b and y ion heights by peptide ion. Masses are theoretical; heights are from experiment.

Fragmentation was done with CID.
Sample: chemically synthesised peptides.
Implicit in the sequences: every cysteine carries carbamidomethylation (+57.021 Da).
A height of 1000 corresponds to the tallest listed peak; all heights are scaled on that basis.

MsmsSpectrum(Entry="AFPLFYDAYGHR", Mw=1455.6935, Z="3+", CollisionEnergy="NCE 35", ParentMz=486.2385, mz_array=[175.119, 185.103, 219.113, 266.635, 302.154, 312.178, 316.166, 359.667, 369.199, 429.250, 441.199, 514.733, 532.263, 571.275, 576.318, 603.300, 619.801, 693.336, 718.327, 739.381, 854.408, 881.390, 925.445, 1028.458, 1141.542], intensity_array=[1, 2, 66, 1, 6, 1, 1, 1, 1, 1, 2, 10, 1, 10, 1, 1, 1000, 1, 1, 1, 1, 1, 1, 1, 1], ann=["y1", "y3++", "b2", "y4++", "y5++", "y2", "b3", "y6++", "y3", "b4", "y7++", "y8++", "y4", "y9++", "b5", "y5", "y10++", "y11++", "y6", "b6", "b7", "y7", "b8", "y8", "y9"])

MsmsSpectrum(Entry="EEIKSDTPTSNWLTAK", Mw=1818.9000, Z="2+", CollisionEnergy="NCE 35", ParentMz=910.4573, mz_array=[259.092, 319.198, 372.177, 432.282, 500.271, 501.243, 509.272, 587.304, 617.309, 618.361, 660.825, 694.820, 702.330, 724.873, 732.404, 751.362, 781.415, 801.886, 803.378, 819.436, 837.404, 845.936, 920.484, 1001.479, 1017.536, 1088.511, 1118.584, 1202.554, 1233.611, 1320.643, 1388.633, 1448.738, 1501.717, 1561.822, 1602.765, 1673.802], intensity_array=[18, 89, 51, 85, 42, 27, 18, 80, 18, 85, 14, 28, 240, 349, 78, 15, 1000, 33, 221, 108, 91, 56, 39, 38, 978, 23, 627, 45, 360, 912, 39, 94, 81, 8, 34, 43], ann=["b2", "y3", "b3", "y4", "b4", "b9++", "y9++", "b5", "y11++", "y5", "y12++", "b12++", "b6", "y13++", "y6", "b13++", "y14++", "b14++", "b7", "y7", "b15++", "y15++", "y8", "b9", "y9", "b10", "y10", "b11", "y11", "y12", "b12", "y13", "b13", "y14", "b14", "b15"])

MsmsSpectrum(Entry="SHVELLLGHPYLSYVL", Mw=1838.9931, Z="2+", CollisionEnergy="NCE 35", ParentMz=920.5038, mz_array=[324.167, 394.234, 425.245, 453.209, 481.266, 496.266, 542.301, 566.293, 581.319, 594.350, 679.377, 680.375, 694.403, 723.891, 757.413, 792.461, 808.458, 849.483, 986.542, 991.525, 1048.546, 1083.595, 1161.630, 1246.658, 1274.714, 1359.742, 1387.798, 1446.774, 1516.841, 1609.837, 1615.909, 1708.906], intensity_array=[71, 52, 15, 98, 75, 15, 15, 245, 22, 39, 522, 940, 23, 781, 244, 1000, 31, 253, 732, 131, 829, 30, 404, 202, 234, 524, 76, 322, 134, 316, 124, 12], ann=["b3", "y3", "b8++", "b4", "y4", "y8++", "b10++", "b5", "y10++", "y5", "b6", "b12++", "y12++", "b13++", "y6", "b7", "y14++", "b8", "b9", "y8", "y9", "b10", "y10", "b11", "y11", "b12", "y12", "b13", "y13", "b14", "y14", "b15"])

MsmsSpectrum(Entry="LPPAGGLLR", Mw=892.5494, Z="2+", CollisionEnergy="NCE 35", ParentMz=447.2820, mz_array=[175.119, 211.144, 258.169, 288.203, 308.197, 342.214, 379.234, 390.740, 401.287, 436.255, 458.309, 493.277, 515.330, 586.367, 606.361, 683.420, 719.445, 780.473], intensity_array=[4, 221, 1, 3, 10, 290, 33, 832, 5, 13, 12, 2, 57, 33, 4, 1000, 5, 11], ann=["y1", "b2", "y5++", "y2", "b3", "y7++", "b4", "y8++", "y3", "b5", "y4", "b6", "y5", "y6", "b7", "y7", "b8", "y8"])

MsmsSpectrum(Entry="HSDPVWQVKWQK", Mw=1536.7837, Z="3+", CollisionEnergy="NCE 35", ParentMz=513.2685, mz_array=[147.113, 219.093, 225.098, 231.129, 268.627, 275.171, 295.176, 340.125, 344.711, 361.666, 408.740, 437.178, 461.251, 501.780, 536.246, 539.277, 551.314, 589.346, 599.840, 632.317, 657.354, 688.414, 696.346, 700.870, 722.326, 816.473, 850.384, 949.453, 1002.552, 1077.548, 1101.620, 1198.673, 1263.627], intensity_array=[19, 150, 158, 3, 18, 38, 44, 425, 74, 145, 62, 187, 357, 709, 1000, 11, 26, 366, 1000, 120, 225, 585, 295, 763, 192, 252, 195, 161, 149, 21, 4, 3, 1], ann=["y1", "b4++", "b2", "y3++", "b5++", "y2", "y4++", "b3", "y5++", "b6++", "y6++", "b4", "y3", "y7++", "b5", "b9++", "y8++", "y4", "y9++", "b10++", "y10++", "y5", "b11++", "y11++", "b6", "y6", "b7", "b8", "y7", "b9", "y8", "y9", "b10"])

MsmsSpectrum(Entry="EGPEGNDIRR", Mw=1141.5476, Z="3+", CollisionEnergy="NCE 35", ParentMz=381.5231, mz_array=[166.114, 175.119, 187.071, 222.656, 280.169, 284.124, 331.220, 337.191, 413.167, 430.223, 444.304, 470.188, 478.749, 484.725, 507.260, 559.331, 584.231, 699.258], intensity_array=[29, 38, 15, 1000, 185, 69, 10, 411, 13, 568, 8, 16, 312, 11, 19, 2, 1, 46], ann=["y2++", "y1", "b2", "y3++", "y4++", "b3", "y2", "y5++", "b4", "y7++", "y3", "b5", "y8++", "b9++", "y9++", "y4", "b6", "b7"])

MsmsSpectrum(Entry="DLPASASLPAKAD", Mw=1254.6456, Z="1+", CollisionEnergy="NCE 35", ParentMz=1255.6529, mz_array=[397.208, 404.214, 484.240, 501.267, 555.277, 614.351, 642.309, 701.383, 755.393, 772.420, 852.446, 859.452, 923.483, 930.489, 1027.542, 1051.578, 1122.615, 1140.626], intensity_array=[12, 3, 18, 642, 23, 114, 78, 134, 146, 62, 19, 124, 36, 20, 688, 30, 855, 1000], ann=["b4", "y4", "b5", "y5", "b6", "y6", "b7", "y7", "b8", "y8", "b9", "y9", "b10", "y10", "y11", "b11", "b12", "y12"])

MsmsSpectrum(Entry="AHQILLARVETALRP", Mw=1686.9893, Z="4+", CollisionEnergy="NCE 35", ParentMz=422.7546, mz_array=[169.085, 193.132, 209.103, 225.627, 228.650, 272.172, 279.174, 282.169, 301.856, 337.162, 338.711, 375.896, 377.893, 385.256, 393.229, 411.575, 413.591, 435.254, 450.246, 451.286, 452.280, 456.293, 471.280, 472.949, 493.972, 501.814, 506.799, 524.983, 539.658, 557.341, 563.330, 563.341, 566.335, 616.859, 619.883, 652.378, 676.414, 676.425, 686.383, 747.451, 785.452, 903.552], intensity_array=[1, 4, 9, 4, 10, 11, 6, 167, 4, 17, 90, 113, 18, 89, 3, 26, 56, 9, 215, 46, 10, 20, 17, 7, 4, 5, 295, 13, 5, 16, 1000, 1000, 33, 55, 25, 9, 4, 4, 1, 1, 1, 1], ann=["b3++", "y3++", "b2", "b4++", "y4++", "y2", "y5++", "b5++", "b8+++", "b3", "b6++", "y10+++", "b10+++", "y3", "y7++", "b11+++", "y11+++", "b12+++", "b4", "y12+++", "b8++", "y4", "y8++", "b13+++", "y13+++", "b9++", "y9++", "b14+++", "y14+++", "y5", "b5", "y10++", "b10++", "b11++", "y11++", "b12++", "b6", "y12++", "y6", "b7", "y7", "b8"])

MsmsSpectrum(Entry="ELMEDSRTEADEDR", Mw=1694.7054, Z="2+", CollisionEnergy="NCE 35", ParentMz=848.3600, mz_array=[243.134, 290.146, 374.174, 419.188, 431.192, 496.226, 503.217, 534.215, 539.742, 546.237, 597.255, 605.253, 618.244, 639.269, 661.776, 703.791, 705.276, 727.297, 734.295, 761.304, 783.839, 835.343, 861.377, 962.425, 991.444, 1078.476, 1091.467, 1162.505, 1193.503, 1277.531, 1322.546, 1406.574, 1521.601], intensity_array=[3, 160, 5, 417, 6, 18, 3, 53, 1000, 6, 119, 218, 16, 4, 50, 10, 8, 40, 59, 11, 195, 121, 45, 18, 4, 53, 163, 38, 7, 619, 1, 205, 290], ann=["b2", "y2", "b3", "y3", "b7++", "y8++", "b4", "y4", "y9++", "b9++", "y10++", "y5", "b5", "b11++", "y11++", "b12++", "b6", "y12++", "y6", "b13++", "y13++", "y7", "b7", "b8", "y8", "y9", "b9", "b10", "y10", "b11", "y11", "b12", "b13"])

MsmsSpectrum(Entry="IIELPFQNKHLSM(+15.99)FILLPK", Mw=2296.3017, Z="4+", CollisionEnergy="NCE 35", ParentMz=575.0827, mz_array=[179.128, 227.175, 244.166, 292.213, 356.218, 357.250, 365.747, 407.564, 439.264, 445.259, 469.302, 470.334, 474.270, 482.780, 486.283, 528.969, 539.322, 542.313, 566.355, 583.418, 607.852, 610.843, 648.038, 667.385, 671.899, 685.388, 713.423, 717.739, 728.747, 728.921, 730.486, 784.419, 841.482, 857.953, 877.522, 915.011, 964.554, 971.037, 971.553, 1077.638, 1092.616, 1342.792], intensity_array=[1, 327, 32, 2, 48, 35, 6, 2, 6, 10, 47, 70, 19, 12, 8, 18, 41, 3, 93, 15, 15, 900, 322, 13, 21, 634, 5, 6, 1000, 1000, 46, 14, 1, 55, 12, 178, 19, 22, 22, 3, 1, 1], ann=["y3++", "b2", "y2", "y5++", "b3", "y3", "y6++", "b10+++", "y7++", "b11+++", "b4", "y4", "b12+++", "y8++", "y12+++", "y13+++", "y9++", "b9++", "b5", "y5", "y10++", "b10++", "y16+++", "b11++", "y11++", "b17+++", "b6", "b18+++", "y18+++", "y12++", "y6", "b13++", "b7", "b14++", "y7", "y15++", "y8", "b16++", "y16++", "y9", "y18++", "y11"])